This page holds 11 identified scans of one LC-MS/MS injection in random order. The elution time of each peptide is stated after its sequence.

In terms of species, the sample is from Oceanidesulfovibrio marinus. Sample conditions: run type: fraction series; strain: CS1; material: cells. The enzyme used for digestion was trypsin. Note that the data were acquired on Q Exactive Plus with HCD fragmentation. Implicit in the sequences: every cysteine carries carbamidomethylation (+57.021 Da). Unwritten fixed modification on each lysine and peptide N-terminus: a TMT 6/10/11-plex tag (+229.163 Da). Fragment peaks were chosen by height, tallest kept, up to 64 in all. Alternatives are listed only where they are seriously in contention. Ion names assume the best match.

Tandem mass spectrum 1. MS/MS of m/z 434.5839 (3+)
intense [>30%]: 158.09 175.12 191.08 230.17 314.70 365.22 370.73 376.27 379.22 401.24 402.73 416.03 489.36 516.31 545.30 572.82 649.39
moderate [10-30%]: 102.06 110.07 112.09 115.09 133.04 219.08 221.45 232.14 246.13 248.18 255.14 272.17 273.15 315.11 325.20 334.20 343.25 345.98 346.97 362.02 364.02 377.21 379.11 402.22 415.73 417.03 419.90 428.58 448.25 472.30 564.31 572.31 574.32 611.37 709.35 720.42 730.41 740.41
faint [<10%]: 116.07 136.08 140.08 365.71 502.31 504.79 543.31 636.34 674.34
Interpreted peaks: 175.12 -> y1 +R | 377.21 -> y3 +TT | 448.25 -> y4 +A | 545.30 -> y5 +P | 273.15 -> y5^2 | 674.34 -> y6 +E | 415.73 -> y7^2 +R | 343.25 -> b1 +L | 472.30 -> b2 +E | 314.70 -> b3^2 +R | 379.22 -> b4^2 +E | 564.31 -> b8^2 | 158.09 -> y1-NH3 | 611.37 -> b3-NH3 | 740.41 -> b4-NH3 | 504.79 -> b7-H2O^2 | 428.58 -> prec-H2O^3 | 102.06 -> E immonium | 112.09 -> R-NH3 immonium | 230.17 -> tag ion
Peptide matches:
* LEREPATTR [99%]
RT (min): 10.5

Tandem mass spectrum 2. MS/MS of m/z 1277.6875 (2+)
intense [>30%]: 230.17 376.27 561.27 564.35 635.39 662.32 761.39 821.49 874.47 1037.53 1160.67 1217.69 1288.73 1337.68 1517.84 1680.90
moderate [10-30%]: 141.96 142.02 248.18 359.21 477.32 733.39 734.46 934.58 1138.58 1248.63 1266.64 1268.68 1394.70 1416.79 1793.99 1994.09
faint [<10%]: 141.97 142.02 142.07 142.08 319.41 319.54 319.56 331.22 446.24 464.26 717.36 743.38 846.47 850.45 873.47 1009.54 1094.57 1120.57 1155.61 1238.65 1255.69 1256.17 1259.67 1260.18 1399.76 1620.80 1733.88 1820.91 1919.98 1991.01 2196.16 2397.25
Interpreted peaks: 376.27 -> y1 +K | 477.32 -> y2 +T | 564.35 -> y3 +S | 635.39 -> y4 +A | 734.46 -> y5 +V | 821.49 -> y6 +S | 934.58 -> y7 +I | 1160.67 -> y9 +PE | 1217.69 -> y10 +G | 1288.73 -> y11 +A | 1416.79 -> y12 +Q | 1517.84 -> y13 +T | 1680.90 -> y14 +Y | 1793.99 -> y15 +I | 1994.09 -> y17 +TV | 2196.16 -> y19 +SD | 359.21 -> b1 +E | 446.24 -> b2 +S | 561.27 -> b3 +D | 662.32 -> b4 +T | 761.39 -> b5 +V | 874.47 -> b6 +I | 1037.53 -> b7 +Y | 1138.58 -> b8 +T | 1266.64 -> b9 +Q | 1337.68 -> b10 +A | 1394.70 -> b11 +G | 1620.80 -> b13 +PE | 1733.88 -> b14 +I | 1820.91 -> b15 +S | 1919.98 -> b16 +V | 1991.01 -> b17 +A | 1399.76 -> y12-NH3 | 743.38 -> b5-H2O | 1120.57 -> b8-H2O | 1248.63 -> b9-H2O | 331.22 -> a1 | 733.39 -> a5 | 846.47 -> a6 | 1009.54 -> a7 | 1238.65 -> a9 | 1268.68 -> prec-H2O^2 | 230.17 -> tag ion
Peptide matches:
* ESDTVIYTQAGPEISVASTK [99%]
RT (min): 39.4

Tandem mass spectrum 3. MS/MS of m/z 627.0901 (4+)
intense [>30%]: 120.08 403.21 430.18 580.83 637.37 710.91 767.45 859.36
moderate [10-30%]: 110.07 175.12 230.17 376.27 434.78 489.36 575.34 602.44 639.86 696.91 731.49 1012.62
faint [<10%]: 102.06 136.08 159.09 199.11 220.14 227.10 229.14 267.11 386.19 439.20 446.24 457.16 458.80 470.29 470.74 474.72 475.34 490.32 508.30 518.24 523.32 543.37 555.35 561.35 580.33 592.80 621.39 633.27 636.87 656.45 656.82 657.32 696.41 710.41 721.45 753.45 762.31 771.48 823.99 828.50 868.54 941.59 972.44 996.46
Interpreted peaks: 175.12 -> y1 +R | 403.21 -> y3 +PM | 518.24 -> y4 +D | 633.27 -> y5 +D | 762.31 -> y6 +E | 859.36 -> y7 +P | 430.18 -> y7^2 | 972.44 -> y8 +L | 446.24 -> b2 +TD | 458.80 -> b4^2 +KI | 523.32 -> b5^2 +E | 580.83 -> b6^2 +D | 637.37 -> b7^2 +I | 710.91 -> b8^2 +F | 767.45 -> b9^2 +I | 823.99 -> b10^2 +L | 386.19 -> y3-NH3 | 199.11 -> internal-PE-CO | 227.10 -> internal-PE | 457.16 -> internal-PEDD | 102.06 -> E immonium | 120.08 -> F immonium | 230.17 -> tag ion
Peptide matches:
* TDKIEDIFILPEDDPMR [99%]
RT (min): 53.0

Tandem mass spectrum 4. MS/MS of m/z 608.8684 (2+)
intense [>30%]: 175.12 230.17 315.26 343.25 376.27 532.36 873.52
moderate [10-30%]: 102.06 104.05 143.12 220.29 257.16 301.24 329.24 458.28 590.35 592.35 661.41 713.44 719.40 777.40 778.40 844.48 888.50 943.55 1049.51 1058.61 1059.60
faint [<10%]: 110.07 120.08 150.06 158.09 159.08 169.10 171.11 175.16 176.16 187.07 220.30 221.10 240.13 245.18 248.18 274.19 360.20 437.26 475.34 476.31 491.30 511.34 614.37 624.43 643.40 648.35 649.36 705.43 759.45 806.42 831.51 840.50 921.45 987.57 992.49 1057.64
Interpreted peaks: 175.12 -> y1 +R | 274.19 -> y2 +V | 759.45 -> y7 | 888.50 -> y8 +E | 329.24 -> b1 +V | 458.28 -> b2 +E | 614.37 -> b4 +GV | 713.44 -> b5 +V | 844.48 -> b6 +M | 943.55 -> b7 +V | 158.09 -> y1-NH3 | 257.16 -> y2-NH3 | 301.24 -> a1 | 102.06 -> E immonium | 104.05 -> M immonium | 230.17 -> tag ion
Peptide matches:
* VEGVVMVVR [99%]
Probably mixed in: LPALTDK, charge 2, m/z 608.39; its peaks: 376.27 -> y1 | 491.30 -> y2 | 511.34 -> b3 | 592.35 -> y3 | 624.43 -> b4 | 705.43 -> y4 | 840.50 -> b6 | 873.52 -> y6
RT (min): 37.8

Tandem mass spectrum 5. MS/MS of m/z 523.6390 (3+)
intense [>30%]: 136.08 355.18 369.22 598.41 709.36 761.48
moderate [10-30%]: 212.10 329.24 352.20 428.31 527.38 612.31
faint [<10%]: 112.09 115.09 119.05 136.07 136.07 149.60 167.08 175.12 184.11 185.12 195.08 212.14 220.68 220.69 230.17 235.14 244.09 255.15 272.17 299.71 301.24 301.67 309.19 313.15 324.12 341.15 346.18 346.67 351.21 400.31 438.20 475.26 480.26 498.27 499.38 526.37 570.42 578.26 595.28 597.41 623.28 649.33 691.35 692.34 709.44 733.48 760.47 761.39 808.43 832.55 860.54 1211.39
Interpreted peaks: 175.12 -> y1 +R | 272.17 -> y2 +P | 369.22 -> y3 +P | 185.12 -> y3^2 | 498.27 -> y4 +E | 612.31 -> y5 +N | 709.36 -> y6 +P | 355.18 -> y6^2 | 808.43 -> y7 +V | 329.24 -> b1 +V | 428.31 -> b2 +V | 527.38 -> b3 +V | 598.41 -> b4 +A | 761.48 -> b5 +Y | 860.54 -> b6 +V | 255.15 -> y2-NH3 | 351.21 -> y3-H2O | 352.20 -> y3-NH3 | 480.26 -> y4-H2O | 595.28 -> y5-NH3 | 691.35 -> y6-H2O | 692.34 -> y6-NH3 | 346.18 -> y6-H2O^2 | 346.67 -> y6-NH3^2 | 301.24 -> a1 | 400.31 -> a2 | 499.38 -> a3 | 570.42 -> a4 | 733.48 -> a5 | 832.55 -> a6 | 184.11 -> internal-PN-CO | 212.10 -> internal-PN | 244.09 -> internal-NE | 341.15 -> internal-PNE | 438.20 -> internal-PNEP | 112.09 -> R-NH3 immonium | 136.08 -> Y immonium | 230.17 -> tag ion
Peptide matches:
* VVVAYVPNEPPR [99%]
RT (min): 36.2

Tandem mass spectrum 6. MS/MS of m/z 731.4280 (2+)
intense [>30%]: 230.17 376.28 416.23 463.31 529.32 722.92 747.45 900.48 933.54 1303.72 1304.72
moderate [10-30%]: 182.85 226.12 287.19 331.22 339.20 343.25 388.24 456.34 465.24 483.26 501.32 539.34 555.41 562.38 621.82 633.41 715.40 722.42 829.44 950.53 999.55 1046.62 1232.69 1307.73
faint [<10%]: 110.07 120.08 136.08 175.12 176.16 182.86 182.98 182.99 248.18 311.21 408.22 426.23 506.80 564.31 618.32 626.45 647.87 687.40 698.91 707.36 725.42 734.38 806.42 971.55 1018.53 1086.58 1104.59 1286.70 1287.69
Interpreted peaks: 376.28 -> y1 +K | 463.31 -> y2 +S | 562.38 -> y3 +V | 633.41 -> y4 +A | 747.45 -> y5 +N | 933.54 -> y6 +W | 1046.62 -> y7 +I | 287.19 -> b1 +G | 416.23 -> b2 +E | 529.32 -> b3 +I | 715.40 -> b4 +W | 829.44 -> b5 +N | 900.48 -> b6 +A | 999.55 -> b7 +V | 1086.58 -> b8 +S | 388.24 -> a2 | 501.32 -> a3 | 687.40 -> a4 | 971.55 -> a7 | 722.42 -> prec-H2O^2 | 722.92 -> prec-NH3^2 | 230.17 -> tag ion
Peptide matches:
* GEIWNAVSK [99%]
RT (min): 37.5

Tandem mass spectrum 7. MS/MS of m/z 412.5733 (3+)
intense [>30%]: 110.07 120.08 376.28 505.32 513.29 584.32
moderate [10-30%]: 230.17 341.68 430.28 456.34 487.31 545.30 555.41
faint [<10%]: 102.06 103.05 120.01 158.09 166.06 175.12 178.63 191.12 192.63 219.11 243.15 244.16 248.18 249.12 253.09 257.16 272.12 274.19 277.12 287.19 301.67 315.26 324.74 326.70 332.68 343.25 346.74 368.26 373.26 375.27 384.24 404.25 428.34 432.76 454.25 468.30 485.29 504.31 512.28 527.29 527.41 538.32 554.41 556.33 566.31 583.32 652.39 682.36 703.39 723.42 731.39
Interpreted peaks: 376.28 -> y1 +K | 505.32 -> y2 +E | 652.39 -> y3 +F | 326.70 -> y3^2 | 723.42 -> y4 +A | 287.19 -> b1 +G | 384.24 -> b2 +P | 513.29 -> b3 +E | 584.32 -> b4 +A | 731.39 -> b5 +F | 487.31 -> y2-H2O | 244.16 -> y2-H2O^2 | 566.31 -> b4-H2O | 485.29 -> a3 | 556.33 -> a4 | 703.39 -> a5 | 191.12 -> internal-AF-CO | 219.11 -> internal-AF | 249.12 -> internal-FE-CO | 277.12 -> internal-FE | 102.06 -> E immonium | 120.08 -> F immonium | 230.17 -> tag ion
Peptide matches:
* GPEAFEK [99%]
RT (min): 25.3

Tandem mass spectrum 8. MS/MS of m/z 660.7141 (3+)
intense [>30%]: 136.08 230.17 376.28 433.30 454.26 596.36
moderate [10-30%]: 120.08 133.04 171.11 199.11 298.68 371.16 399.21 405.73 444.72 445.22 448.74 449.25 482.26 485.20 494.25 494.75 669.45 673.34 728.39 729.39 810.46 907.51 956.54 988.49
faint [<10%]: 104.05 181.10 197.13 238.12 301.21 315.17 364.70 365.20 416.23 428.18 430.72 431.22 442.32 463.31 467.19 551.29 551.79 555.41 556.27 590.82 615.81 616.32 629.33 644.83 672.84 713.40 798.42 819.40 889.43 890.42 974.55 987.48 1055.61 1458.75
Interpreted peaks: 376.28 -> y1 +K | 463.31 -> y2 +S | 713.40 -> y4 +SY | 810.46 -> y5 +P | 405.73 -> y5^2 | 907.51 -> y6 +P | 454.26 -> y6^2 | 442.32 -> b2 +LV | 555.41 -> b3 +I | 669.45 -> b4 +N | 974.55 -> b7 +MSS | 956.54 -> b7-H2O | 1055.61 -> b8-H2O | 104.05 -> M immonium | 136.08 -> Y immonium | 230.17 -> tag ion
Peptide matches:
* LVINMSSVPPSYSK [99%]
RT (min): 46.1

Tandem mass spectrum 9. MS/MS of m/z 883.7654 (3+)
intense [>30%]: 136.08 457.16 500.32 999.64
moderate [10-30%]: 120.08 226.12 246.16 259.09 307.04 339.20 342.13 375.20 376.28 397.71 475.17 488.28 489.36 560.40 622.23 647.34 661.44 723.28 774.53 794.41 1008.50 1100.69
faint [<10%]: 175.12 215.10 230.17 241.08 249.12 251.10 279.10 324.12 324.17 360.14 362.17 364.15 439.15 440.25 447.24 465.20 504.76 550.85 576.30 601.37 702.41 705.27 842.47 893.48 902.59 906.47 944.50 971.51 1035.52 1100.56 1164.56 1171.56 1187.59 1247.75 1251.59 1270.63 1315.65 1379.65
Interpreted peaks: 175.12 -> y1 +R | 246.16 -> y2 +A | 375.20 -> y3 +E | 488.28 -> y4 +L | 601.37 -> y5 +L | 702.41 -> y6 +T | 906.47 -> y8 +GM[Oxidation] | 1035.52 -> y9 +E | 1164.56 -> y10 +E | 1251.59 -> y11 +S | 1379.65 -> y12 +Q | 576.30 -> b3 +M[Oxidation]AQ | 647.34 -> b4 +A | 794.41 -> b5 +F | 893.48 -> b6 +V | 1008.50 -> b7 +D | 1171.56 -> b8 +Y | 1270.63 -> b9 +V | 842.47 -> y8-CH4SO | 971.51 -> y9-CH4SO | 1100.56 -> y10-CH4SO | 1187.59 -> y11-CH4SO | 1315.65 -> y12-CH4SO | 944.50 -> b7-CH4SO | 362.17 -> internal-FVD | 120.08 -> F immonium | 136.08 -> Y immonium | 230.17 -> tag ion
Peptide matches:
* M[Oxidation]AQAFVDYVQSEEGM[Oxidation]TLLEAR [99%]
RT (min): 48.9

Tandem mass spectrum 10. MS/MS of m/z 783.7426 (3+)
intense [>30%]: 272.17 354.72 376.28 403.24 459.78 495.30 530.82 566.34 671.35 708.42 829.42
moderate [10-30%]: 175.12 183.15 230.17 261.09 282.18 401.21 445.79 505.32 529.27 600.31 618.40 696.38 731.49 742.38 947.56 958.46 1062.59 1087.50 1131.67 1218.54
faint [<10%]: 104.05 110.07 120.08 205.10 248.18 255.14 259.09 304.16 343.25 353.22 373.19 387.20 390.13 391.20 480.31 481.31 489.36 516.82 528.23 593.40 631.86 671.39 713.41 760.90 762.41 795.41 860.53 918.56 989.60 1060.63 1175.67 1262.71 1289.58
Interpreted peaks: 175.12 -> y1 +R | 272.17 -> y2 +P | 401.21 -> y3 +E | 529.27 -> y4 +Q | 600.31 -> y5 +A | 671.35 -> y6 +A | 742.38 -> y7 +A | 829.42 -> y8 +S | 958.46 -> y9 +E | 1087.50 -> y10 +E | 1218.54 -> y11 +M | 1289.58 -> y12 +A | 343.25 -> b1 +L | 480.31 -> b2 +H | 593.40 -> b3 +L | 708.42 -> b4 +D | 354.72 -> b4^2 | 403.24 -> b5^2 +P | 918.56 -> b6 +L | 459.78 -> b6^2 | 989.60 -> b7 +A | 495.30 -> b7^2 | 1060.63 -> b8 +A | 530.82 -> b8^2 | 1131.67 -> b9 +A | 566.34 -> b9^2 | 1262.71 -> b10 +M | 631.86 -> b10^2 | 696.38 -> b11^2 +E | 760.90 -> b12^2 +E | 255.14 -> y2-NH3 | 795.41 -> b13-H2O^2 | 259.09 -> internal-EE | 261.09 -> internal-ME | 282.18 -> internal-PLA | 353.22 -> internal-PLAA | 390.13 -> internal-MEE | 104.05 -> M immonium | 110.07 -> H immonium | 230.17 -> tag ion
Peptide matches:
* LHLDPLAAAMEESAAAQEPR [99%]
RT (min): 46.6

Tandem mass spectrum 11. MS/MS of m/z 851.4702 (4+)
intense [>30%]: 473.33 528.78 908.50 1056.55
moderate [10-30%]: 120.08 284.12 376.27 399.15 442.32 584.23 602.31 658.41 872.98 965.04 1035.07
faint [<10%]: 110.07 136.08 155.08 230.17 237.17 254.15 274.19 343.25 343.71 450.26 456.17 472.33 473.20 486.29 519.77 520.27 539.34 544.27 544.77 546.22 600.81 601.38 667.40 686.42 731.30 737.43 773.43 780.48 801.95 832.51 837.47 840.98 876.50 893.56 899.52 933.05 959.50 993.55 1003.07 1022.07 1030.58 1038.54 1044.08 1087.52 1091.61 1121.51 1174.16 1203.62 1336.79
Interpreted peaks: 376.27 -> y1 +K | 473.33 -> y2 +P | 237.17 -> y2^2 | 601.38 -> y3 +Q | 658.41 -> y4 +G | 773.43 -> y5 +D | 959.50 -> y7 +GE | 1056.55 -> y8 +P | 528.78 -> y8^2 | 1203.62 -> y9 +F | 602.31 -> y9^2 | 343.25 -> b1 +I | 442.32 -> b2 +V | 686.42 -> b4 +PM[Oxidation] | 899.52 -> b6 +VN | 1336.79 -> b11 | 737.43 -> b12^2 +H | 801.95 -> b13^2 +E | 837.47 -> b14^2 +A | 872.98 -> b15^2 +A | 908.50 -> b16^2 +A | 965.04 -> b17^2 +I | 993.55 -> b18^2 +G | 1044.08 -> b19^2 +T | 1174.16 -> b21^2 +IF | 1038.54 -> y8-H2O | 519.77 -> y8-H2O^2 | 520.27 -> y8-NH3^2 | 1035.07 -> b19-H2O^2 | 1091.61 -> b20-H2O^2 | 155.08 -> internal-PG | 284.12 -> internal-PGE | 399.15 -> internal-PGED | 456.17 -> internal-PGEDG | 584.23 -> internal-PGEDGQ | 110.07 -> H immonium | 120.08 -> F immonium | 230.17 -> tag ion
Peptide matches:
* IVPM[Oxidation]VNPIGAVHEAAAIGTIFPGEDGQPK [99%]
RT (min): 56.0